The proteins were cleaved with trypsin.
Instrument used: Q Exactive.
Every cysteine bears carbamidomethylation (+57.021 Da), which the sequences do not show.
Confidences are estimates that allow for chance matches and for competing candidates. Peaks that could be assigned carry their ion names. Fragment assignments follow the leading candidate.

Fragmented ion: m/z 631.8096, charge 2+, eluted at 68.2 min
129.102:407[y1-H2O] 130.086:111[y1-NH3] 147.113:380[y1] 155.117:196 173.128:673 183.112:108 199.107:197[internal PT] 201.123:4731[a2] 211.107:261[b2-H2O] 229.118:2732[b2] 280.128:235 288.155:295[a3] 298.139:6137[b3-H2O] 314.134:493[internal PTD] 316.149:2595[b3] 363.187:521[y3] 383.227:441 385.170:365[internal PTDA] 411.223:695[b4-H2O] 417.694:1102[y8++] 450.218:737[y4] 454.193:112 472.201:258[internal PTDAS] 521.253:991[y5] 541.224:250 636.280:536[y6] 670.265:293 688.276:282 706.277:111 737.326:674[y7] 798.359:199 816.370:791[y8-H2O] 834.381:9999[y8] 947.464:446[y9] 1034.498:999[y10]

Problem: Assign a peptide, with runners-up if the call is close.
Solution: DLSIPTDASSEK (prob. 99%)

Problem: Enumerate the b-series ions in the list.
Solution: b2 and b3.

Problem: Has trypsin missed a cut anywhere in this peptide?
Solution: No missed sites.

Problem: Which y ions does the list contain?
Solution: y1, y3, y4, y5, y6, y7, y8, y9 and y10.

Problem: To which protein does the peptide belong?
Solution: Microtubule-associated protein (MAP2, F6Y384, Macaca mulatta), residues 1003 to 1014; number of other genes with the same peptide: 1.